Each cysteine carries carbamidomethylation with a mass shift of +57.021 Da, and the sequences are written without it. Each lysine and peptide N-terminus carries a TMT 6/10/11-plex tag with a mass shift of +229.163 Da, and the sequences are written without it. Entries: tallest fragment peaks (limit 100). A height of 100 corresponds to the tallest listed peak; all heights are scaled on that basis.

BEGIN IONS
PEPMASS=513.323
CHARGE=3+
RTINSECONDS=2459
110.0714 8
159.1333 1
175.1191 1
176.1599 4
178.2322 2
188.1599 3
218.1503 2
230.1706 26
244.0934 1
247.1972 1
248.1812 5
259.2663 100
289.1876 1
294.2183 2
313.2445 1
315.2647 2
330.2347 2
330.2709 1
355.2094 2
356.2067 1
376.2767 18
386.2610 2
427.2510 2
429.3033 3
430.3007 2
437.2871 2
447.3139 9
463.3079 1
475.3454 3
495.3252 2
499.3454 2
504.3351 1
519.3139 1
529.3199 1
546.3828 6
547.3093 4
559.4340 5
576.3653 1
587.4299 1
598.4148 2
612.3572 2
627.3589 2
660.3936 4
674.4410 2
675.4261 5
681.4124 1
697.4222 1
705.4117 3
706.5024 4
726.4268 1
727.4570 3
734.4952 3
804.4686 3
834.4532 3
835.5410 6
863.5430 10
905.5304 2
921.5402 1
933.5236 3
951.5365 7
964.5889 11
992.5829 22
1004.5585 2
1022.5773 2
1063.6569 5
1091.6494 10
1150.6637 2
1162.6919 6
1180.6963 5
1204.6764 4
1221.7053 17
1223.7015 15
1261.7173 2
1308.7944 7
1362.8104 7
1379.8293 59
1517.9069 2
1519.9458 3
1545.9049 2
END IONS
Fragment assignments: 376.2767 [y1 +K] | 447.3139 [y2 +A] | 546.3828 [y3 +V] | 675.4261 [y4 +E] | 804.4686 [y5 +E] | 951.5365 [y6 +F] | 587.4299 [b1 +K] | 294.2183 [b1(2+)] | 734.4952 [b2 +F] | 863.5430 [b3 +E] | 992.5829 [b4 +E] | 1091.6494 [b5 +V] | 1162.6919 [b6 +A] | 429.3033 [y2-H2O] | 933.5236 [y6-H2O] | 559.4340 [a1] | 706.5024 [a2] | 835.5410 [a3] | 964.5889 [a4] | 1063.6569 [a5] | 230.1706 [cleaved tag]
Match: KFEEVAK (confidence 99%)
PTMs: only the fixed ones
Intensity explained: 34%
Cleavages seen: 6 of 6
Protein: Bacitracin export ATP-binding protein BceA (bceA, O34697)
Protein positions: 123-129
Observed mass: 1536.947 Da
Stretches of unproven order: none

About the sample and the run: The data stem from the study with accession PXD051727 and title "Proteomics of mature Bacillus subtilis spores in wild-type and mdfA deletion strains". Sample: Bacillus subtilis PY79. Conditions of this sample: strain: PY79; material: mature spores; extract: high pH reversed-phase peptide fraction; fraction: 5. Enzyme: trypsin. Recorded on Orbitrap Fusion.